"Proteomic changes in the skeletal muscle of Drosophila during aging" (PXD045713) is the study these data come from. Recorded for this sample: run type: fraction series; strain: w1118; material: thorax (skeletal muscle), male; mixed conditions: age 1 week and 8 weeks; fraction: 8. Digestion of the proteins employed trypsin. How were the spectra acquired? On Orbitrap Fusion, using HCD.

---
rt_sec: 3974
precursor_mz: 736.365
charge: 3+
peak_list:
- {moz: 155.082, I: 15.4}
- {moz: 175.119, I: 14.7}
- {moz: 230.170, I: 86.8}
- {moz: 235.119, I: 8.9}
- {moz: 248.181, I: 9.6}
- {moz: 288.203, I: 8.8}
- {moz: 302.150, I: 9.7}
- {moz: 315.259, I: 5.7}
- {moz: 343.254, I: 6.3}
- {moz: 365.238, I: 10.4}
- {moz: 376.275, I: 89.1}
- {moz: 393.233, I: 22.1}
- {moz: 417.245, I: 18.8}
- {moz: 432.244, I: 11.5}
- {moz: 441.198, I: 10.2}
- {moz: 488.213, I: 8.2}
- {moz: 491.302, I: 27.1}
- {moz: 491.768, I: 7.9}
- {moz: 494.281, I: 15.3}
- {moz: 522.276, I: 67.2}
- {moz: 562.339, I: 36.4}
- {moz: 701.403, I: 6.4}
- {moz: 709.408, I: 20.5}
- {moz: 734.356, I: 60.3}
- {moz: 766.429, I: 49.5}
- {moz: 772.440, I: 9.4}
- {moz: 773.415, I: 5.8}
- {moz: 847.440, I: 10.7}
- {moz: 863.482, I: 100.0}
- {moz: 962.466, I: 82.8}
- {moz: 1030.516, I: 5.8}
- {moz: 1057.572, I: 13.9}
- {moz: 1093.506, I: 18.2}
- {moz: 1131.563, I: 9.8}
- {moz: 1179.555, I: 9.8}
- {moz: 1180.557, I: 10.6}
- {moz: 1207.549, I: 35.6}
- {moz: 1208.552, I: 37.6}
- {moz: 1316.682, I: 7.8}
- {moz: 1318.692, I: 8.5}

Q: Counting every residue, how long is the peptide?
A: Its length is 15 residues.

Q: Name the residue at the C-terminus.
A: K, lysine.

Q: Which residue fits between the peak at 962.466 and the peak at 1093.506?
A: A gap of 131.040 fits methionine (M), residue mass 131.040.

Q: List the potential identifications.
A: [+229.1629]-YEPDLDMNHPGFADK[+229.1629] (confidence 0.99)

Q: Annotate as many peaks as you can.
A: 155.082 [int. PG]; 230.170 [intact tag]; 235.119 [int. HP]; 302.150 [int. PGF]; 365.238 [a1]; 376.275 [y1]; 393.233 [b1]; 432.244 [y6^2]; 441.198 [int. PDLD]; 488.213 [int. PGFAD]; 491.302 [y2]; 491.768 [y7-18^2]; 494.281 [a2]; 522.276 [b2]; 562.339 [y3]; 709.408 [y4]; 734.356 [b4]; 766.429 [y5]; 847.440 [b5]; 863.482 [y6]; 962.466 [b6]; 1093.506 [b7]; 1179.555 [a8]; 1180.557 [a8 13C]; 1207.549 [b8]; 1208.552 [b8 13C]

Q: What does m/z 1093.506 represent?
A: At m/z 1093.506: b7, corresponding to the first 7 residues (YEPDLDM), charge 1+.